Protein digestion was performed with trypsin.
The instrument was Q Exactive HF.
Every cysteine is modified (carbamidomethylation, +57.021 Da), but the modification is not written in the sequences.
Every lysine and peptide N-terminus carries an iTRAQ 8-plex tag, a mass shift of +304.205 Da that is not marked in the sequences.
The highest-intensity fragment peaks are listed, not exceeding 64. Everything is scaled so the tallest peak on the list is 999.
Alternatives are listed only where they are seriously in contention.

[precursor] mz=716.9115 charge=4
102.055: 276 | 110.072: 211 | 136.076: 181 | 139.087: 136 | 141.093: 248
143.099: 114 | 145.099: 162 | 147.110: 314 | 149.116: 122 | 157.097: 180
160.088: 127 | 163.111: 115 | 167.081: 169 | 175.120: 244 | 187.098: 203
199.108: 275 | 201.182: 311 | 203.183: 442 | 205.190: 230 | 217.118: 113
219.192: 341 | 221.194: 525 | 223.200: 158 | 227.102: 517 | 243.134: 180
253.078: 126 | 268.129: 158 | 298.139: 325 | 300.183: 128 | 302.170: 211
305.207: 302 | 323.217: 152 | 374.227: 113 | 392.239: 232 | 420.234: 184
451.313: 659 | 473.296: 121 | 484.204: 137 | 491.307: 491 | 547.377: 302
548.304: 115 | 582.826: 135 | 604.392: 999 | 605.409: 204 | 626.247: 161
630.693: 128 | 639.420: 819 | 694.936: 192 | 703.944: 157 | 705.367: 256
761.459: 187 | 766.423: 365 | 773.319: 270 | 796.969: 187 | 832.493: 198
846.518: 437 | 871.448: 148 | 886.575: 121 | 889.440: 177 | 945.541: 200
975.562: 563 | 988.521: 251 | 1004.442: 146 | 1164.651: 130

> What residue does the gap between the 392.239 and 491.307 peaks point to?
The gap comes to 99.068. The residue that fits is valine (V), residue mass 99.068.

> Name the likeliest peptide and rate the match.
SVILEEPEAADEPSPLKK
Estimated confidence: 0.99

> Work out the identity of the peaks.
b3 = 604.392, y6^2+ = 639.420, y1 = 451.313, b6 = 975.562, b2 = 491.307, b5 = 846.518, internal-PEA = 298.139, y4^2+ = 547.377, imm E = 102.055, b1 = 392.239, y12^2+ = 945.541, y10^2+ = 832.493, y7-H2O^2+ = 694.936, y9^2+ = 796.969, y8^2+ = 761.459, y7^2+ = 703.944, internal-PEAAD = 484.204, y12^3+ = 630.693, b2-H2O = 473.296